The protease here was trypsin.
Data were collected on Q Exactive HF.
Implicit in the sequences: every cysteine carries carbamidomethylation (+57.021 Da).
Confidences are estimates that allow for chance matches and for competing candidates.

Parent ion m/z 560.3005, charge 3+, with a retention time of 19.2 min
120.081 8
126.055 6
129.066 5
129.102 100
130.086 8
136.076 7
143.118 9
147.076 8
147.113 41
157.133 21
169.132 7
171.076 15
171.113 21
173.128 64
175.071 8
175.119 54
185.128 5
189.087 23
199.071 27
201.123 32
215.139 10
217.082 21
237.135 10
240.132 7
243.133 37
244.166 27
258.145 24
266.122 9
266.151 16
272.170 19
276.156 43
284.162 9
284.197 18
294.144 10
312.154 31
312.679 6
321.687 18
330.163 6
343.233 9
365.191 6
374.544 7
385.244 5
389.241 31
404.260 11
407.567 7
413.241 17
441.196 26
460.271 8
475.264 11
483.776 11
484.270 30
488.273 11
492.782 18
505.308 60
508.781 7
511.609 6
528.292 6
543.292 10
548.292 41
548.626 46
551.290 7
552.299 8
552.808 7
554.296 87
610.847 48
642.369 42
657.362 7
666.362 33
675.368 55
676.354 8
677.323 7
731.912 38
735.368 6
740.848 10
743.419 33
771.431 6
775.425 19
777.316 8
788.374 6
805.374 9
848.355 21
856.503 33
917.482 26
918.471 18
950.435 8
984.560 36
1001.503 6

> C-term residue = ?
Arginine (R).

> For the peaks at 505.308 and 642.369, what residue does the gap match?
Difference 137.061, in line with histidine (H) (residue mass 137.059).

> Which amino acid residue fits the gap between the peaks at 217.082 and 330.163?
Measured gap 113.081 versus residue mass 113.084: a match to leucine or isoleucine (L/I).

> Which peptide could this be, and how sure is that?
ESLEVHQLTHTTKR
Confidence: confident, 99%

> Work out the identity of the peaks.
{"173.13": "int SL-CO", "175.12": "y1", "189.09": "a2", "199.07": "b2-H2O", "201.12": "int SL", "215.14": "int LT", "217.08": "b2", "237.14": "int VH", "243.13": "int LE", "266.12": "int HQ", "312.15": "b3-H2O", "312.68": "y5-H2O 2+", "321.69": "y5 2+", "330.16": "b3", "365.19": "int VHQ", "404.26": "y3", "441.20": "b4-H2O", "483.78": "y8-H2O 2+", "484.27": "y8-NH3 2+", "488.27": "y12 3+", "492.78": "y8 2+", "505.31": "y4", "552.30": "y9-H2O 2+", "554.30": "prec-H2O 3+", "610.85": "y10 2+", "642.37": "y5", "666.36": "y11-H2O 2+", "675.37": "y11 2+", "677.32": "b6-H2O", "731.91": "y12 2+", "743.42": "y6", "775.43": "y13 2+", "805.37": "b7-H2O", "856.50": "y7", "918.47": "b8-H2O", "984.56": "y8"}